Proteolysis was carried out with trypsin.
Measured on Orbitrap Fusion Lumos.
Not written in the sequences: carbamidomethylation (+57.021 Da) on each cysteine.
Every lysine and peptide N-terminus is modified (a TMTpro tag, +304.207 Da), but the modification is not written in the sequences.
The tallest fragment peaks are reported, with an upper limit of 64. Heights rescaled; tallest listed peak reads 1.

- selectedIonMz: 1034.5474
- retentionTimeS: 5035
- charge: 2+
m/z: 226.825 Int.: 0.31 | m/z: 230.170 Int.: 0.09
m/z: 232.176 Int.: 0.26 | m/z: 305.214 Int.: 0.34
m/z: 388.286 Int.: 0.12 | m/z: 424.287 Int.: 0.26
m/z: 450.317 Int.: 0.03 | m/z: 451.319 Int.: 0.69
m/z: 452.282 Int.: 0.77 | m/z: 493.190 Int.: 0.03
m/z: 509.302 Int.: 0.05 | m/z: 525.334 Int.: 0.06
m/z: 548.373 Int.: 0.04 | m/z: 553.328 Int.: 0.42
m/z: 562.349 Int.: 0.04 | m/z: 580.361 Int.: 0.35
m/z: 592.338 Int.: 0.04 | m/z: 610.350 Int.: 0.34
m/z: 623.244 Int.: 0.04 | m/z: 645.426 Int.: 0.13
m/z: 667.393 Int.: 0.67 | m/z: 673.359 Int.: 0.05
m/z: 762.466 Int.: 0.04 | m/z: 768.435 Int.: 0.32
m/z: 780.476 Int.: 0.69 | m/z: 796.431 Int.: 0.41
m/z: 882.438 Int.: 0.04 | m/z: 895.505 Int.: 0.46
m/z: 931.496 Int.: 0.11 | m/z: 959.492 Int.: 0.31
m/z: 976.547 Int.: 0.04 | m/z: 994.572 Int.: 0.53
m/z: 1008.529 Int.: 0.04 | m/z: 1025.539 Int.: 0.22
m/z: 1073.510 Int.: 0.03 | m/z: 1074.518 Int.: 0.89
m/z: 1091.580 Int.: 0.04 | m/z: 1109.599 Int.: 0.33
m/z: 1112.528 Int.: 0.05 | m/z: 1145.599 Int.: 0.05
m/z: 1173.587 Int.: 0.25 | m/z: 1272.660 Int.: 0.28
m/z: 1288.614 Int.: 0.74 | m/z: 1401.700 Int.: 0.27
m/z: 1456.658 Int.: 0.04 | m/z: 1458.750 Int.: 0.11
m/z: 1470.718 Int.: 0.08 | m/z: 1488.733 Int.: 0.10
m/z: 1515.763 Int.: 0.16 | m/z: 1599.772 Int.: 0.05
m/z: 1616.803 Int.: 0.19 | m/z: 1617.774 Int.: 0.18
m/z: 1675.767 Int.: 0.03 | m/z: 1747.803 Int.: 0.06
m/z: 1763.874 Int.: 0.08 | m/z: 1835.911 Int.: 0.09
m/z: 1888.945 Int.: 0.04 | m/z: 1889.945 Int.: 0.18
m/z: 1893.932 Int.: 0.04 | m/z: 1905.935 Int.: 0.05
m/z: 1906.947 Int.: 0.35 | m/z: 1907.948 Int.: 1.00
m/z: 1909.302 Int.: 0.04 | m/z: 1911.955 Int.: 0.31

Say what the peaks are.
y1: 451.319
y2: 580.361
y3: 667.393
y4: 780.476
y5: 895.505
y6: 994.572
y7: 1109.599
y8: 1272.660
y9: 1458.750
y10: 1515.763
y11: 1616.803
b1: 452.282
b2: 553.328
b3: 610.350
b4: 796.431
b5: 959.492
b6: 1074.518
b7: 1173.587
b8: 1288.614
b9: 1401.700
b10: 1488.733
b11: 1617.774
y2-H2O: 562.349
y4-H2O: 762.466
y7-H2O: 1091.580
b3-H2O: 592.338
b10-H2O: 1470.718
b11-H2O: 1599.772
a1: 424.287
a2: 525.334
a4: 768.435
a5: 931.496
a7: 1145.599
p-H2O^2: 1025.539
internal YDVD: 493.190
tag ion: 305.214

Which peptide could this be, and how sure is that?
FTGWYDVDLSEK - confident

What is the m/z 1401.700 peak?
You are looking at b9 at m/z 1401.700, which corresponds to the first 9 residues (FTGWYDVDL), charge 1+.

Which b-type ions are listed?
b1, b2, b3, b4, b5, b6, b7, b8, b9, b10 and b11.

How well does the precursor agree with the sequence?
Calculated m/z: 1034.5478; error: -0.4 ppm.

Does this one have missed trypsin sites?
No site was missed.